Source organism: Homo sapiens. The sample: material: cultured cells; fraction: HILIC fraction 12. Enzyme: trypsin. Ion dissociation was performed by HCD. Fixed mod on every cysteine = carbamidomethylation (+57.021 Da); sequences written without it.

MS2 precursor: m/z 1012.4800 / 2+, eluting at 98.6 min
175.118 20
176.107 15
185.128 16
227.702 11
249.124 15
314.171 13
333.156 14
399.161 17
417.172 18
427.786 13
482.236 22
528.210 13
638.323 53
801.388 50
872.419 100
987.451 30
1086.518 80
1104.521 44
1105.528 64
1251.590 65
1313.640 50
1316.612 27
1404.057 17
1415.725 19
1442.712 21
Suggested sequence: FTEGFQNIVDAYGVGSYR selected as M+1 [85%]
Molecular formula: C92H131N23O29
Theoretical neutral mass: 2021.9483 Da
Matched intensity: 56%
Bond coverage: 9 of 17
Protein match: V-type proton ATPase 116 kDa subunit a 2 (ATP6V0A2, Q9Y487)
Observed mass: 2022.945 Da (M+1 peak)
Assigned peaks: 175.12 y1, 482.24 y4, 638.32 y6, 801.39 y7, 872.42 y8, 987.45 y9, 1086.52 y10, 1313.64 y12, 249.12 b2, 417.17 b4-H2O, 333.16 internal-GFQ